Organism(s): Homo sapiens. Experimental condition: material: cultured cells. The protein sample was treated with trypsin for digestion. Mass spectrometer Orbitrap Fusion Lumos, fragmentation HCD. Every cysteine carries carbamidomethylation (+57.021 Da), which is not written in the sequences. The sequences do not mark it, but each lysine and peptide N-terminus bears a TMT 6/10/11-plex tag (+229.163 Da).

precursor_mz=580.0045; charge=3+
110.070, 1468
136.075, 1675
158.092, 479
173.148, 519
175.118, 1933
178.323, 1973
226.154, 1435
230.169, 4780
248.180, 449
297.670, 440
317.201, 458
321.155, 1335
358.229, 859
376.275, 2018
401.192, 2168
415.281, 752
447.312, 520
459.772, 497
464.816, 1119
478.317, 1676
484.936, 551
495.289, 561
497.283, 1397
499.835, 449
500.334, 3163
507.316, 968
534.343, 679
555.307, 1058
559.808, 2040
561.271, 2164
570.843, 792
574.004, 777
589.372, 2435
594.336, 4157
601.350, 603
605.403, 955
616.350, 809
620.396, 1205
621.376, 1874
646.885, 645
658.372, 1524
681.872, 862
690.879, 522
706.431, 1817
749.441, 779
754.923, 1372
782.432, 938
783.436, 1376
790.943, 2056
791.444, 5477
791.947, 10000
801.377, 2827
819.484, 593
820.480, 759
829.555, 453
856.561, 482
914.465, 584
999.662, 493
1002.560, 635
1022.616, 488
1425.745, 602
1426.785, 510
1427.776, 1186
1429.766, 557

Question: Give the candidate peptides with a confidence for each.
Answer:
#1 SEDKAEIMK, 99%

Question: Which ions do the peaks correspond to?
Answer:
| m/z | ion |
|---|---|
| 376.275 | y1+ +K |
| 507.316 | y2+ +M |
| 620.396 | y3+ +I |
| 749.441 | y4+ +E |
| 820.480 | y5+ +A |
| 589.372 | y6++ +K |
| 646.885 | y7++ +D |
| 317.201 | b1+ +S |
| 561.271 | b3+ +ED |
| 459.772 | b4++ +K |
| 495.289 | b5++ +A |
| 559.808 | b6++ +E |
| 616.350 | b7++ +I |
| 681.872 | b8++ +M |
| 574.004 | precursor-H2O+++ |
| 230.169 | tag ion |

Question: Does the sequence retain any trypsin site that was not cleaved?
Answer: missed=1; after K4.